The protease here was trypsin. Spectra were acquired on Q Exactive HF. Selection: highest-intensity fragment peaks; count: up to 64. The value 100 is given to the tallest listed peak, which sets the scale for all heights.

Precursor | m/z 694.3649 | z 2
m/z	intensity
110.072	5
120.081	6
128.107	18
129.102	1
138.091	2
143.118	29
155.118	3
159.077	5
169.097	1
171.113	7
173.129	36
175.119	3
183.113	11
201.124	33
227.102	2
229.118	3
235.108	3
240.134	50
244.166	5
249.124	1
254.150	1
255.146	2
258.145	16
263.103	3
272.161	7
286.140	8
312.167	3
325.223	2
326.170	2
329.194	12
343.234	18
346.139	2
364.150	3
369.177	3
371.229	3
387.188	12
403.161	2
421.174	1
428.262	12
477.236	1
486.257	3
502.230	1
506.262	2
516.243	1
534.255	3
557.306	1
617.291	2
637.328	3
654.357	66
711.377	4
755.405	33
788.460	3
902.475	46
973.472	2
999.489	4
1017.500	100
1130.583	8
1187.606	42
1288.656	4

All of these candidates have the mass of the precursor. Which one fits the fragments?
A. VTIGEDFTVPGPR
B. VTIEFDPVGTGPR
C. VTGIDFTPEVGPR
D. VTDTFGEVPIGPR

C, which is VTGIDFTPEVGPR.

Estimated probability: 99%
Peak annotations:
Imm-F 120.081
int(GI-CO) 143.118
int(TG) 159.077
int(GI) 171.113
a2 173.129
y1 175.119
b2-H2O 183.113
b2 201.124
int(PE) 227.102
int(ID) 229.118
int(DF-CO) 235.108
b3-H2O 240.134
int(FT) 249.124
int(VGP) 254.150
y2-NH3 255.146
b3 258.145
int(DF) 263.103
int(TGI) 272.161
int(GID) 286.140
y3-NH3 312.167
int(PEV) 326.170
y3 329.194
a4 343.234
int(DFT-H2O) 346.139
int(DFT) 364.150
b4 371.229
int(TGID) 387.188
y4 428.262
int(IDFT) 477.236
b5 486.257
y5 557.306
y6-NH3 637.328
y6 654.357
y7 755.405
y8 902.475
y9-H2O 999.489
y9 1017.500
y10 1130.583
y11 1187.606
y12 1288.656